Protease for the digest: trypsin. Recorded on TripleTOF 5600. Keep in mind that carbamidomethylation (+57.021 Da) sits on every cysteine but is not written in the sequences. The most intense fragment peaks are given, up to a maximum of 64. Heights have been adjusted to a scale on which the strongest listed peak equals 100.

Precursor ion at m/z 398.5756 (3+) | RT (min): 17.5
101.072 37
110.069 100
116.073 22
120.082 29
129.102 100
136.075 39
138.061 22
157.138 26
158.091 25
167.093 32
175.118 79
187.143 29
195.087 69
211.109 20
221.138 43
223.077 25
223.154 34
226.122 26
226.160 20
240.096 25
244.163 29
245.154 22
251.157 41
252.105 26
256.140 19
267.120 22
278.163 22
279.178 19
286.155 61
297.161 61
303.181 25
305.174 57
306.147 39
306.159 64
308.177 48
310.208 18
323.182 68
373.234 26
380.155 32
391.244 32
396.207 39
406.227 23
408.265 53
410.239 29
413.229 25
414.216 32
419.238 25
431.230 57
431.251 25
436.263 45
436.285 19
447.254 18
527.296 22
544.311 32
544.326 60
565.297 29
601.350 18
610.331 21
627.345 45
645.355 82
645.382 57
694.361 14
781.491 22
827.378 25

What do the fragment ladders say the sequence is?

Taking the precursor at m/z 398.5756 with its charge of 3+, we get a neutral mass of 1192.705 Da.

For the y series, read from the C-terminus and start from water plus a proton (19.018):
y1 175.118: +156.100 = R
y2 303.181: +128.063 = Q
y3 431.230: +128.049 = Q
y4 544.326: +113.096 = L/I
y5 645.355: +101.029 = T
The last y ion falls 548.36 short of MH+, which corresponds to a stretch that the mass alone does not identify

The b ions, taken from the N-terminus, build up from a proton (1.007):
b 323.182: +322.175 = a stretch that the mass alone does not identify
b 436.263: +113.081 = L/I

The complement of y 645.355 lies 113.10 from b 436.263: L/I

So far the sequence reads [gap 322.175]LLTLQQR, with masses in place of the unread parts. Mass does not tell L from I, so L stands for either.

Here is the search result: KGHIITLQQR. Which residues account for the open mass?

322.175 Da is KGH, whose residues add up to 322.175.
The whole peptide comes to 1192.704 Da, against 1192.705 measured.

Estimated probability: 99%
Peak labels:
110.069,Imm-H
645.355,y5
175.118,y1
323.182,b3
306.159,b3-NH3
286.155,y2-NH3
544.326,y4
305.174,b3-H2O
431.230,y3
627.345,y5-H2O
436.263,b4
101.072,Imm-Q
414.216,y3-NH3
373.234,b7-H2O++
419.238,b4-NH3
303.181,y2
158.091,y1-NH3
527.296,y4-NH3